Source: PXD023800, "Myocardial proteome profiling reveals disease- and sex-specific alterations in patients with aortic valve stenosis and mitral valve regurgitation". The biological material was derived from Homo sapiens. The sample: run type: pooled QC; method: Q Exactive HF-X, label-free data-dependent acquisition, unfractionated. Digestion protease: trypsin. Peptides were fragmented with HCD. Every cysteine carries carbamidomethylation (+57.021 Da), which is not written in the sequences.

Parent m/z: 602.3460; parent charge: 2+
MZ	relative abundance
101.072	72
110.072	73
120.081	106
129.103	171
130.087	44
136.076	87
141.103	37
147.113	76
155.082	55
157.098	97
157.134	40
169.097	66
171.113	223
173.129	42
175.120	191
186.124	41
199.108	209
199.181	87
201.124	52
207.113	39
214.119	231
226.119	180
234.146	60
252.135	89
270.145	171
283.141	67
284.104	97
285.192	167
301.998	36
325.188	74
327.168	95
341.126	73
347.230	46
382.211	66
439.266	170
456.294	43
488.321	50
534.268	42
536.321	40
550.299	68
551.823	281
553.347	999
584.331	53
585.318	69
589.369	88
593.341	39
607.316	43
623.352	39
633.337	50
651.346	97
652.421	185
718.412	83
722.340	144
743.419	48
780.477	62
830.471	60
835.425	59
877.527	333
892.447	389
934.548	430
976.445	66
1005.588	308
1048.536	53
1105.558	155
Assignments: 175.120 = y1 +R, 456.294 = y4 +PLA, 553.347 = y5 +P, 652.421 = y6 +V, 780.477 = y7 +Q, 877.527 = y8 +P, 439.266 = y8++, 934.548 = y9 +G, 1005.588 = y10 +A, 551.823 = y11++ +P, 199.108 = b2 +TP, 270.145 = b3 +A, 327.168 = b4 +G, 651.346 = b7 +PQV, 536.321 = y5-NH3, 252.135 = b3-H2O, 534.268 = b6-H2O, 633.337 = b7-H2O, 171.113 = a2, 623.352 = a7, 593.341 = precursor-H2O++, 141.103 = int PA-CO, 155.082 = int GP, 169.097 = int PA, 226.119 = int PQ, 283.141 = int GPQ, 325.188 = int PQV, 382.211 = int GPQV, 550.299 = int PAGPQV, 101.072 = Imm-Q
Proposed sequence: TPAGPQVPPLAR
Match confidence: firm, 99%
PTMs: none
Molecular formula: C54H90N16O15
Theoretical neutral mass: 1202.6772 Da
Bonds covered: 9 of 11
From protein: LIM domain-binding protein 3 (LDB3, O75112)
Location: 522-533
Protein's organism: Homo sapiens
Precursor neutral mass: 1202.677 Da
Specificity: one end was not made by the enzyme